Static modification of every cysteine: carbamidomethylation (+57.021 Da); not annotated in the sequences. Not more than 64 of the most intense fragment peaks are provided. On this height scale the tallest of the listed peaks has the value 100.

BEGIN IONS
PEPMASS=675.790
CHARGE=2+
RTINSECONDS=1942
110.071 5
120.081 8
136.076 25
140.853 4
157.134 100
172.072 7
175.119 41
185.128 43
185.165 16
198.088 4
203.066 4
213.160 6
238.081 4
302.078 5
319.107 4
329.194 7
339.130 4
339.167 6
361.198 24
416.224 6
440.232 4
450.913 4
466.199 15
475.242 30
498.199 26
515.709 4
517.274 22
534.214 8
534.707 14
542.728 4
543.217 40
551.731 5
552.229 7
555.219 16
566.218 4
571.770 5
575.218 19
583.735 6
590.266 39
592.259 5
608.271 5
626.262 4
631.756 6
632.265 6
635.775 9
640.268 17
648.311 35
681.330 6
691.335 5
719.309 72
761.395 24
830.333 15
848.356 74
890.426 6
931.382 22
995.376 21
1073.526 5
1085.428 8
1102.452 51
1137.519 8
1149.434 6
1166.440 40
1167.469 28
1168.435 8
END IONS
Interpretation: ALGNM(ox)EEDNWR, probability 0.99
Modifications: oxidation on M5; Elemental formula: C55H83N17O21S; Theoretical neutral mass: 1349.5670 Da; Share of listed intensity explained: 65%; Backbone bonds with an ion: 10 of 10; Source protein: Succinate dehydrogenase [ubiquinone] flavoprotein subunit, mitochondrial (SDHA, P31040); Location: 110-120; Precursor neutral mass: 1349.565 Da; Order taken from the database: none
Annotation: 157.134 is a2, 848.356 is y6, 719.309 is y5, 1102.452 is y9-CH4SO, 185.128 is b2, 175.119 is y1, 1166.440 is y9, 590.266 is y4, 475.242 is y3, 498.199 is y7^2, 361.198 is y2, 995.376 is y7, 575.218 is y9-NH3^2, 640.268 is y10^2, 555.219 is y8^2, 830.333 is y6-H2O, 466.199 is y7-CH4SO^2, 552.229 is y9-CH4SO^2 iso1, 172.072 is int GN, 339.167 is b4-NH3, 632.265 is b6, 583.735 is y9^2, 631.756 is y10-NH3^2, 1149.434 is y9-NH3, 608.271 is y10-CH4SO^2, 551.731 is y9-CH4SO^2, 319.107 is int GNM(ox)

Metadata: The sample was taken from Homo sapiens. Experimental condition: method: Q Exactive, LC-MS/MS. Fragmented using HCD.